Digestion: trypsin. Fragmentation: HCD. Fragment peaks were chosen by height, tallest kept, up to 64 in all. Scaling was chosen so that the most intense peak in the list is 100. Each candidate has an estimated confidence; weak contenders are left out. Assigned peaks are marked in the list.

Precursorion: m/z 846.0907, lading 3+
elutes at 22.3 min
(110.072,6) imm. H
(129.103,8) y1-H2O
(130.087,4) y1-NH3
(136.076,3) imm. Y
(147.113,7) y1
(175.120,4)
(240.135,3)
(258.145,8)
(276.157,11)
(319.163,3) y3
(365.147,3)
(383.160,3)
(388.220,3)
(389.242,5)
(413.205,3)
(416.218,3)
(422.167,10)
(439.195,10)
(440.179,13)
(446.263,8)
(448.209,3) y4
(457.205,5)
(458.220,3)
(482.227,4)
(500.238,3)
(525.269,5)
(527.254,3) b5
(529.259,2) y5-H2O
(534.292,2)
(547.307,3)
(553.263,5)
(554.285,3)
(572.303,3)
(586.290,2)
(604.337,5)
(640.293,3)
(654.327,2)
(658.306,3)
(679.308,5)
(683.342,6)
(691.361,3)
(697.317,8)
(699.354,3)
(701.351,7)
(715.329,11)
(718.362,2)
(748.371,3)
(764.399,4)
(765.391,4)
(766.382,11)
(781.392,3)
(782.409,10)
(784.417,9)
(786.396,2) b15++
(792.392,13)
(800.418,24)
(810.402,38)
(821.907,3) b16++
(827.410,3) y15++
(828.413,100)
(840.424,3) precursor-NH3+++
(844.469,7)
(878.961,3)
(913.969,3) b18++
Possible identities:
#1 ESGRPGLVSQTGHQHAIAYVEGDK, 0.80